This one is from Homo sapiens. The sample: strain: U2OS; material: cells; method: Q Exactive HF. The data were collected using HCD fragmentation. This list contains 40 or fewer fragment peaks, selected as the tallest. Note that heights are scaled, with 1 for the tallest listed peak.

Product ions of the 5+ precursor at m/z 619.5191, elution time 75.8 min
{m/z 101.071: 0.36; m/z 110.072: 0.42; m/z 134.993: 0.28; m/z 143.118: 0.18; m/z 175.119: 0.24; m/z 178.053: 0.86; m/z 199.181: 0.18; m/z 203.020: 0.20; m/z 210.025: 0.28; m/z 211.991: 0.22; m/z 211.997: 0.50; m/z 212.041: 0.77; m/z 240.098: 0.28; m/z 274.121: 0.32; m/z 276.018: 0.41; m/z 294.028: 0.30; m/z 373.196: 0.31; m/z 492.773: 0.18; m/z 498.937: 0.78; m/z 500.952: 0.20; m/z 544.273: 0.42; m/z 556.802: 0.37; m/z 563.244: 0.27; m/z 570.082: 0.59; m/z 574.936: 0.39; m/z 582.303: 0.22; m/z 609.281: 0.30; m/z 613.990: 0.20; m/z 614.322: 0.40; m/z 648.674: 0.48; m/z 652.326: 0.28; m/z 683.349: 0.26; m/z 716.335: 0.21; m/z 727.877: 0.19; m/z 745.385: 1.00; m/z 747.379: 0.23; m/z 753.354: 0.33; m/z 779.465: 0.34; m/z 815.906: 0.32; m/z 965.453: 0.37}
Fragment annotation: 175.119 (y1); 745.385 (y6); 373.196 (y6++); 683.349 (y11++); 747.379 (y12++); 815.906 (y13++); 544.273 (y13+++); 648.674 (y16+++); 582.303 (y26^5); 101.071 (Q immonium); 110.072 (H immonium)
Candidates, best first:
- GEGGSHGVIQDLSILHQHVQQQPAQHHR | 60%
- something else | 40%
Observed mass: 3092.559 Da